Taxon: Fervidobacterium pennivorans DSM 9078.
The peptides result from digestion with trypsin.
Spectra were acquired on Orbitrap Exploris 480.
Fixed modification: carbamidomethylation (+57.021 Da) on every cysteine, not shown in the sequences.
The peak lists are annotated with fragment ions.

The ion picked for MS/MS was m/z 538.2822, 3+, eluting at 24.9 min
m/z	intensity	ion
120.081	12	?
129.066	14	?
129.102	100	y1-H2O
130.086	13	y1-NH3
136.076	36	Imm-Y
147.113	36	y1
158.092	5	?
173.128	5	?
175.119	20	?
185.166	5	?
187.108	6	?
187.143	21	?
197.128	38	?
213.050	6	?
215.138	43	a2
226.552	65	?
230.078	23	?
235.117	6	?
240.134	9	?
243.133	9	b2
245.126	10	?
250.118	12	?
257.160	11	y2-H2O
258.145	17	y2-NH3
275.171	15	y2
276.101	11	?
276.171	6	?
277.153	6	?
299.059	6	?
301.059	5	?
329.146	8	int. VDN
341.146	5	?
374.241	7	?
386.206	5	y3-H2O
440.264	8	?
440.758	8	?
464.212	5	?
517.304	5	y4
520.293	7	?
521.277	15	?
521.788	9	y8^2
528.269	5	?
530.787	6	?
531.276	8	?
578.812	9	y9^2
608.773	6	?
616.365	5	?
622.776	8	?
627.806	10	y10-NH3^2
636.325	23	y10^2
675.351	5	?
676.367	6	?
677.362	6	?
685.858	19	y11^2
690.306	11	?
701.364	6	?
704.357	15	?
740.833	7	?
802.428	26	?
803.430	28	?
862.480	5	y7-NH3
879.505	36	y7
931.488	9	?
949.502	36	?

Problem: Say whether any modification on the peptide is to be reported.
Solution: No, nothing to report.

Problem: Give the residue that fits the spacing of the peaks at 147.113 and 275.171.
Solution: The match is glutamine (Q): gap 128.058, residue mass 128.059.

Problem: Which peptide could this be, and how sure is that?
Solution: EIVDNYPHKIEQK
Certainty: 99%